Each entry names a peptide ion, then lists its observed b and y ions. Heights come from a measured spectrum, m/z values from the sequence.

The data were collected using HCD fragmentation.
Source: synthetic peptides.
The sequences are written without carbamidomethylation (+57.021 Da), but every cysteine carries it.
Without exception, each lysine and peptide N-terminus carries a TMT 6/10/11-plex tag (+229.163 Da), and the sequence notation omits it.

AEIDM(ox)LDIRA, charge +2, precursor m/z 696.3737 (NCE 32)
x:246.156 | int:20 | ion:y2
x:301.207 | int:50 | ion:b1
x:359.240 | int:999 | ion:y3
x:430.250 | int:100 | ion:b2
x:474.267 | int:10 | ion:y4
x:543.334 | int:50 | ion:b3
x:587.351 | int:10 | ion:y5
x:651.850 | int:30 | ion:b9 2+
x:658.361 | int:370 | ion:b4
x:734.387 | int:80 | ion:y6
x:805.396 | int:40 | ion:b5
x:918.480 | int:20 | ion:b6
x:962.498 | int:20 | ion:y8
x:1033.507 | int:370 | ion:b7
x:1091.540 | int:20 | ion:y9
x:1146.591 | int:10 | ion:b8

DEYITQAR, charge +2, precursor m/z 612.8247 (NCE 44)
x:175.119 | int:979 | ion:y1
x:246.156 | int:180 | ion:y2
x:345.197 | int:559 | ion:b1
x:374.215 | int:90 | ion:y3
x:474.240 | int:999 | ion:b2
x:588.346 | int:60 | ion:y5
x:637.303 | int:799 | ion:b3
x:750.387 | int:200 | ion:b4
x:751.410 | int:140 | ion:y6
x:851.435 | int:50 | ion:b5
x:880.452 | int:160 | ion:y7
x:979.493 | int:20 | ion:b6

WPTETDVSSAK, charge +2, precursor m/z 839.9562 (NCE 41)
x:376.276 | int:509 | ion:y1
x:416.250 | int:999 | ion:b1
x:447.313 | int:280 | ion:y2
x:534.345 | int:310 | ion:y3
x:614.350 | int:60 | ion:b3
x:621.377 | int:549 | ion:y4
x:720.445 | int:450 | ion:y5
x:743.393 | int:100 | ion:b4
x:835.472 | int:160 | ion:y6
x:844.440 | int:10 | ion:b5
x:936.520 | int:200 | ion:y7
x:959.467 | int:270 | ion:b6
x:1058.536 | int:50 | ion:b7
x:1065.562 | int:100 | ion:y8
x:1145.568 | int:40 | ion:b8
x:1166.610 | int:80 | ion:y9
x:1232.600 | int:20 | ion:b9
x:1263.663 | int:490 | ion:y10

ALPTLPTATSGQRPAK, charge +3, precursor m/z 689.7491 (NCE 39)
x:272.686 | int:30 | ion:y3 2+
x:301.207 | int:999 | ion:b1
x:350.737 | int:10 | ion:y4 2+
x:376.276 | int:130 | ion:y1
x:414.291 | int:769 | ion:b2
x:443.277 | int:30 | ion:y6 2+
x:447.313 | int:40 | ion:y2
x:486.793 | int:20 | ion:y7 2+
x:511.344 | int:10 | ion:b3
x:537.317 | int:20 | ion:y8 2+
x:544.366 | int:300 | ion:y3
x:572.835 | int:30 | ion:y9 2+
x:612.392 | int:160 | ion:b4
x:623.359 | int:10 | ion:y10 2+
x:671.886 | int:360 | ion:y11 2+
x:725.476 | int:180 | ion:b5
x:728.428 | int:90 | ion:y12 2+
x:762.441 | int:40 | ion:b13 2+
x:778.952 | int:40 | ion:y13 2+
x:827.478 | int:360 | ion:y14 2+
x:884.020 | int:50 | ion:y15 2+
x:885.547 | int:20 | ion:y6
x:923.576 | int:10 | ion:b7
x:972.579 | int:20 | ion:y7
x:1073.626 | int:30 | ion:y8
x:1144.664 | int:20 | ion:y9
x:1245.711 | int:20 | ion:y10
x:1342.764 | int:110 | ion:y11

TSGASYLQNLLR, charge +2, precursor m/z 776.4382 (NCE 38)
x:175.119 | int:999 | ion:y1
x:288.203 | int:100 | ion:y2
x:331.218 | int:470 | ion:b1
x:418.250 | int:220 | ion:b2
x:475.271 | int:120 | ion:b3
x:515.330 | int:130 | ion:y4
x:546.308 | int:240 | ion:b4
x:633.341 | int:609 | ion:b5
x:643.389 | int:110 | ion:y5
x:796.404 | int:959 | ion:b6
x:909.488 | int:549 | ion:b7
x:919.536 | int:120 | ion:y7
x:1037.547 | int:400 | ion:b8
x:1077.605 | int:150 | ion:y9
x:1134.627 | int:230 | ion:y10
x:1151.589 | int:280 | ion:b9
x:1221.659 | int:599 | ion:y11
x:1264.673 | int:200 | ion:b10
x:1377.758 | int:250 | ion:b11

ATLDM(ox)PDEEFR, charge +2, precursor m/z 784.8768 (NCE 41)
x:175.119 | int:480 | ion:y1
x:301.207 | int:400 | ion:b1
x:322.187 | int:699 | ion:y2
x:402.255 | int:370 | ion:b2
x:451.230 | int:200 | ion:y3
x:515.339 | int:180 | ion:b3
x:580.273 | int:669 | ion:y4
x:630.366 | int:999 | ion:b4
x:695.299 | int:40 | ion:y5
x:777.401 | int:50 | ion:b5
x:792.352 | int:200 | ion:y6

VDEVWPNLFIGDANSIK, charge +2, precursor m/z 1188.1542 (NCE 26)
x:329.239 | int:83 | ion:b1
x:376.276 | int:305 | ion:y1
x:444.266 | int:250 | ion:b2
x:489.360 | int:83 | ion:y2
x:573.308 | int:166 | ion:b3
x:576.392 | int:83 | ion:y3
x:672.377 | int:527 | ion:b4
x:759.430 | int:83 | ion:y12 2+
x:761.472 | int:361 | ion:y5
x:852.470 | int:83 | ion:y13 2+
x:858.456 | int:999 | ion:b5
x:876.499 | int:55 | ion:y6
x:933.520 | int:250 | ion:y7
x:1046.604 | int:111 | ion:y8
x:1069.552 | int:55 | ion:b7
x:1182.636 | int:139 | ion:b8
x:1193.673 | int:111 | ion:y9
x:1329.704 | int:83 | ion:b9
x:1442.788 | int:111 | ion:b10
x:1517.853 | int:361 | ion:y12
x:1614.837 | int:55 | ion:b12
x:1703.932 | int:83 | ion:y13